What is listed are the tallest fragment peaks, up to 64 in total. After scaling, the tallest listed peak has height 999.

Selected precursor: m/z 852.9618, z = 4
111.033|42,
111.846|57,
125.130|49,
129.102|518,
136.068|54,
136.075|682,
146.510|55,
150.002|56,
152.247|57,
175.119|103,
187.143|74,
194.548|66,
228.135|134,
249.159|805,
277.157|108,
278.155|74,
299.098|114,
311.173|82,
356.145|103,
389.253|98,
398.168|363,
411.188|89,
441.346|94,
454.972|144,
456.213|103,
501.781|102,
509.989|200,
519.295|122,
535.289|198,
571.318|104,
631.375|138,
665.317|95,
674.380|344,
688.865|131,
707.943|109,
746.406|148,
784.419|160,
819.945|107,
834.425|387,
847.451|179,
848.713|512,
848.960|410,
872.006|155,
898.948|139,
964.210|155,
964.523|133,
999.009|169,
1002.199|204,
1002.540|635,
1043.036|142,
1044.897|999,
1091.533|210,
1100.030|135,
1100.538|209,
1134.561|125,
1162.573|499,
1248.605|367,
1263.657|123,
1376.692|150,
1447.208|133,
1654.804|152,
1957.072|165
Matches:
* YIKNPRIVLLDSSLEYKKGESQTDIEITR (almost certain, 99%)
Modified residues: none | Precursor mass error: -3.5 ppm | Share of listed intensity explained: 57% | Bond coverage: 15 of 28 | Protein: T-complex protein 1 subunit gamma (CCT3, P49368) | Protein's organism: Homo sapiens | Observed mass: 3407.818 Da | Order taken from the database: Y1-I2, P5-L10, D11-S12, S13-L14, Y16-K17, G19-Q22, I27-T28
Fragment ions: 1044.897 is y27(3+), 249.159 is a2, 136.075 is imm. Y, 1002.540 is y26(3+) M+1, 848.713 is prec-NH3(4+), 848.960 is prec-NH3(4+) M+1, 834.425 is y14(2+), 1248.605 is y11, 1091.533 is y19-NH3(2+), 1100.538 is y19(2+) M+1, 1002.199 is y26(3+), 847.451 is y7, 999.009 is y17(2+), 1376.692 is y12, 746.406 is y6, 898.948 is y15(2+), 631.375 is y5, 1100.030 is y19(2+), 964.523 is b25(3+), 688.865 is y12(2+), 519.295 is b4, 277.157 is b2, 175.119 is y1, 389.253 is y3

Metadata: The specimen is from Homo sapiens. Digestion protease: trypsin. Fragmented by HCD.